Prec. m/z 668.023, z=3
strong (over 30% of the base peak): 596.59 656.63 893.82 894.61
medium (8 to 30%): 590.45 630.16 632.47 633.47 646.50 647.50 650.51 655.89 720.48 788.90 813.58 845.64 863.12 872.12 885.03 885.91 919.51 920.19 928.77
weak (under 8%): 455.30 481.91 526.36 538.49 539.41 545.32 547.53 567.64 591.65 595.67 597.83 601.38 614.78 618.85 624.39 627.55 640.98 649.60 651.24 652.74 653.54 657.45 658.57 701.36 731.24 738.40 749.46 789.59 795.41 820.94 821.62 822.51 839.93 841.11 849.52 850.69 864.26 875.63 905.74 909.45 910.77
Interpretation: NTPLHWAC[+57.0215]LNGHIEVIK
Chance of being right: 0.99
Lower-ranked matches: none in contention
Monoisotopic mass: 2001.0255 Da
Matched intensity: 43%
Observed mass: 2001.047 Da
Residues the ladder does not order: H5-L9, I13-V15
Explained peaks:
- y_15^3+, 596.59
- y_5, 601.38
- y_16^3+, 630.16
- y_12^2+ or y_6-H2O, 720.48
- y_6, 738.40
- y_13^2+, 788.90
- y_7, 795.41
- b_14-H2O^2+, 813.58
- y_14^2+, 845.64
- b_15-H2O^2+, 863.12
- b_15^2+, 872.12
- y_15^2+, 893.82
- y_8, 909.45
- b_16-H2O^2+, 919.51
- b_16^2+, 928.77

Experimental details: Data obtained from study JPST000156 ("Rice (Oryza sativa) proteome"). The sample was taken from Oryza sativa. The sample: material: undifferentiated cultured cells; extract: tryptic digest; fraction: IEF fraction 5. Protease: trypsin. Instrument for these spectra: LTQ Orbitrap. Low-resolution MS/MS; allow 0.5 m/z on fragment masses.